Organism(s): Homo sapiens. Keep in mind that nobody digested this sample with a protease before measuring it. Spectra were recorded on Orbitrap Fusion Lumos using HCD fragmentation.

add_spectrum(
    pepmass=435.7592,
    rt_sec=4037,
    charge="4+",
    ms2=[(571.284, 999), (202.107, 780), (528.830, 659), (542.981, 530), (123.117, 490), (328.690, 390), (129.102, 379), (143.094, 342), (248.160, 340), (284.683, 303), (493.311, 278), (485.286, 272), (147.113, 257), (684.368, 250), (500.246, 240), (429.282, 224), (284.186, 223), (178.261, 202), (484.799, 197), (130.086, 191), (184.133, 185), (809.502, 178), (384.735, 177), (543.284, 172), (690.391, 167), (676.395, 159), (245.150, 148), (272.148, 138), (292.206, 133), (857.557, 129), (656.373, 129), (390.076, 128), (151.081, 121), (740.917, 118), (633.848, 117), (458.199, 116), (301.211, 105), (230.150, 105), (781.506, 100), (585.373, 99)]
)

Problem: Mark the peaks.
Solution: 147.113 -> y1 +K, 248.160 -> y2 +T, 857.557 -> y8, 429.282 -> y8^2, 493.311 -> y9^2 +Q, 528.830 -> y10^2 +A, 585.373 -> y11^2 +I, 542.981 -> y15^3, 500.246 -> b4, 571.284 -> b5 +A, 684.368 -> b6 +I, 633.848 -> b12^2, 690.391 -> b13^2 +L, 129.102 -> y1-H2O, 130.086 -> y1-NH3, 230.150 -> y2-H2O, 484.799 -> y9-NH3^2, 543.284 -> a5, 656.373 -> a6, 458.199 -> internal DRDA

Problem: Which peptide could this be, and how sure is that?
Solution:
1) IDRDAIAQAVRGLITK (confident, 99%)